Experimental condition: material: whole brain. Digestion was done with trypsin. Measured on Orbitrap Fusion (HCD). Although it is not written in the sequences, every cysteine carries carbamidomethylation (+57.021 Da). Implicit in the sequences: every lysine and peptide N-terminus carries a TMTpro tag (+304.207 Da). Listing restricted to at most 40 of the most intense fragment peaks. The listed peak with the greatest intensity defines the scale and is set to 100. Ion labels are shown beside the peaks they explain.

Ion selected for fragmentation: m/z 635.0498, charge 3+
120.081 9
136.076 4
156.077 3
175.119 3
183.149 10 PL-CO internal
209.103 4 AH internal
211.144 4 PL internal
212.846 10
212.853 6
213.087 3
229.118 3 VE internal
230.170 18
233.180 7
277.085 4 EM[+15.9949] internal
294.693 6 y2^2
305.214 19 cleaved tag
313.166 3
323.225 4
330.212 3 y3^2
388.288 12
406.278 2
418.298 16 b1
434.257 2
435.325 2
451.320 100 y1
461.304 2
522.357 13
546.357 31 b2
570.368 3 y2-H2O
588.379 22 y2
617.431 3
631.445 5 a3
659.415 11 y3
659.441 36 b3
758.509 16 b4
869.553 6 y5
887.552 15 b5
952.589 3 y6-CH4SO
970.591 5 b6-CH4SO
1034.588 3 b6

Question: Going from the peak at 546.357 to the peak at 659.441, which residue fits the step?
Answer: With a residue mass of 113.084, leucine or isoleucine (L/I) matches the gap of 113.084.

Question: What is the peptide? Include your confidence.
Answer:
#1 LQLVEM[+15.9949]PLAHK - 99%

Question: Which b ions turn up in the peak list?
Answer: b1, b2, b3, b4, b5 and b6.

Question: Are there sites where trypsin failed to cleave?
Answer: No site was missed.